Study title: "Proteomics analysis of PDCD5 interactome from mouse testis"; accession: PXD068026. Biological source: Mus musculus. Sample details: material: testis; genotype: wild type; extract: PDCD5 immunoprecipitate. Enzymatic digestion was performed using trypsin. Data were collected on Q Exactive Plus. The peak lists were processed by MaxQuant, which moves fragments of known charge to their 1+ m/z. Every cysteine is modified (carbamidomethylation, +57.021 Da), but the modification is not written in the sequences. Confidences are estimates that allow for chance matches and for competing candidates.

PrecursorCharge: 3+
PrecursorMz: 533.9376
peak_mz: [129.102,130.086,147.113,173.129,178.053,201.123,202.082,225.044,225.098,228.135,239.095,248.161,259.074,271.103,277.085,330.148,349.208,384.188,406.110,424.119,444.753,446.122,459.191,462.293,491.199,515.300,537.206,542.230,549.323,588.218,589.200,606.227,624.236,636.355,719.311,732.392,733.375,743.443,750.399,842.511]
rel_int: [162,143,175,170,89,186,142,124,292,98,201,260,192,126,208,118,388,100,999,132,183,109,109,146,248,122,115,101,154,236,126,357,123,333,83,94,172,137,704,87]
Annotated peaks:
147.113: y1
248.161: y2
349.208: y3
462.293: y4
549.323: y5
636.355: y6
750.399: y7
277.085: b2
424.119: b3
537.206: b4
624.236: b5
129.102: y1-H2O
130.086: y1-NH3
732.392: y7-H2O
733.375: y7-NH3
259.074: b2-H2O
406.110: b3-H2O
606.227: b5-H2O
719.311: b6-H2O
173.129: int(LS-CO)
201.123: int(LS)
202.082: int(NS)
228.135: int(IN)
Top candidate: EM[Oxidation]M[Oxidation]LSIINSSITTK
How sure: 99%
Modifications: oxidation on M2 and oxidation on M3; Formula: C66H118N16O25S2; Precursor error: +0.9 ppm; From protein: T-complex protein 1 subunit gamma (Cct3, P80318); Location: 150-163; Species: Mus musculus; Precursor neutral mass: 1598.791 Da; Residues the ladder does not order: E1-M2